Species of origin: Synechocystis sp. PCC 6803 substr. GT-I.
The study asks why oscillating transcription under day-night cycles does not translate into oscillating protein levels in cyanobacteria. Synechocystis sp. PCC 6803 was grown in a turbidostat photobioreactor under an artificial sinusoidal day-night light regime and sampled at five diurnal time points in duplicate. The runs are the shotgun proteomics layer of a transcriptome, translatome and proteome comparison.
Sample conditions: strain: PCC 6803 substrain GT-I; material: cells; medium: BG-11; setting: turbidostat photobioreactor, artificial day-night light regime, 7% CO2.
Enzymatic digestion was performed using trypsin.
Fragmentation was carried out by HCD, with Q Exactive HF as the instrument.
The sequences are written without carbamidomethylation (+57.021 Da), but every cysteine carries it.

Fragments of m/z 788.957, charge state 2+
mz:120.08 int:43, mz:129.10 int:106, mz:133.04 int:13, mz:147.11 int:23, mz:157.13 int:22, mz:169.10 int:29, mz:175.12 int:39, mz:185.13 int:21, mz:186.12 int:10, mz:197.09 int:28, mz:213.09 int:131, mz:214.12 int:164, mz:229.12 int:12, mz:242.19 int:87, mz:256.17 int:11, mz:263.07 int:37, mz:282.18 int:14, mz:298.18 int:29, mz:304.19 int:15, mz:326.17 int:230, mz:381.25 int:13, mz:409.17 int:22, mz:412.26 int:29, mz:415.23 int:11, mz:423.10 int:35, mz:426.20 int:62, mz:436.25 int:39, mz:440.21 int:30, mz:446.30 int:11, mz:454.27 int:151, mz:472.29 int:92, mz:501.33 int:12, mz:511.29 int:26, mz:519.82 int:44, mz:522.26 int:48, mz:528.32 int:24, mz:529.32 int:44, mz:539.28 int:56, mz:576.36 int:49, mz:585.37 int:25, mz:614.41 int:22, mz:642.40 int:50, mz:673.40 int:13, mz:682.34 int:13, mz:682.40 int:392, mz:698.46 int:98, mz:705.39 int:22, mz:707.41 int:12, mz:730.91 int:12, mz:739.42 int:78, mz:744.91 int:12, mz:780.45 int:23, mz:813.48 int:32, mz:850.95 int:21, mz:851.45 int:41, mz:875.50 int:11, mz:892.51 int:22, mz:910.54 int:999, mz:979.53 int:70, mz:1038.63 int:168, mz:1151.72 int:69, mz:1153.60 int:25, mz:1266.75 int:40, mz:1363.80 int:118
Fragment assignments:
- 175.12: y1 +R
- 472.29: y4 +PLS
- 585.37: y5 +L
- 698.46: y6 +L
- 813.48: y7 +D
- 910.54: y8 +P
- 1038.63: y9 +K
- 519.82: y9++
- 1151.72: y10 +L
- 576.36: y10++
- 1266.75: y11 +D
- 1363.80: y12 +P
- 682.40: y12++
- 739.42: y13++ +N
- 214.12: b2 +VN
- 426.20: b4 +PD
- 539.28: b5 +L
- 673.40: y12-H2O++
- 730.91: y13-NH3++
- 197.09: b2-NH3
- 409.17: b4-NH3
- 522.26: b5-NH3
- 186.12: a2
- 511.29: a5
- 780.45: parent-NH3++
- 213.09: internal PD
- 229.12: internal DL
- 242.19: internal LK
- 298.18: internal PLS
- 326.17: internal PDL
- 440.21: internal NPDL
- 454.27: internal PDLK
Likeliest peptide: VNPDLKPDLLPLSR 0.99
Elemental formula: C71H121N19O21; Backbone bonds with an ion: 11 of 13; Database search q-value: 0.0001; Residues whose order the peaks leave open: P11-S13